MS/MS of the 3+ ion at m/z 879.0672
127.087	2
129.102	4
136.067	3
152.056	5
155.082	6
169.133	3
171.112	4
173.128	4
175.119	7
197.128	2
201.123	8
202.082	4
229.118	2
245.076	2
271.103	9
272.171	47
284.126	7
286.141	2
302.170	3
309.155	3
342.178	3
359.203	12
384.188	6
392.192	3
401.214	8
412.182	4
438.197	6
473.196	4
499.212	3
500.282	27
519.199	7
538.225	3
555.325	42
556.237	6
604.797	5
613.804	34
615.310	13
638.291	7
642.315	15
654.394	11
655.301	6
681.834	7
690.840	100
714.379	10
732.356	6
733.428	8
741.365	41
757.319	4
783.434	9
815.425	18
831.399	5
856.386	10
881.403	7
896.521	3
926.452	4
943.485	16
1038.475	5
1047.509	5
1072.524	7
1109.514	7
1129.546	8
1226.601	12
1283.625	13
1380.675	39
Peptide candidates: {"SNS[Phospho]IDGSNVTVTPGPGEQTVDVEPR": "60%", "SNSIDGS[Phospho]NVTVTPGPGEQTVDVEPR": "15%", "SNSIDGSNVT[Phospho]VTPGPGEQTVDVEPR": "10%", "S[Phospho]NSIDGSNVTVTPGPGEQTVDVEPR": "5%"}
Protein match: Transcriptional-regulating factor 1 (TRERF1, Q96PN7); Neutral mass: 2634.180 Da
Ion assignments for the leading candidate:
int PG-CO: 127.087
int PG: 155.082
int VT-CO: 173.128
y1: 175.119
int VT: 201.123
b2: 202.082
int ID: 229.118
b3-H3PO4: 271.103
y2: 272.171
int PGE: 284.126
int IDG: 286.141
int TVT: 302.170
int PGPG: 309.155
b4-H3PO4: 384.188
y3: 401.214
int PGEQ: 412.182
int PGPGE: 438.197
b5-H3PO4: 499.212
y4: 500.282
b6-H3PO4: 556.237
y11-H2O++: 604.797
y11++: 613.804
y5: 615.310
y12++: 642.315
y13-H2O++: 681.834
y13++: 690.840
y6: 714.379
y14-H2O++: 732.356
y14++: 741.365
y7: 815.425
b9-H3PO4: 856.386
y8-NH3: 926.452
y8: 943.485
y9: 1072.524
y10: 1129.546
y11: 1226.601
y12: 1283.625
y13: 1380.675

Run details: The sample under study is from Homo sapiens. Conditions of this sample: material: cancer cell line. Protease for the digest: trypsin. Acquired on Q Exactive Plus.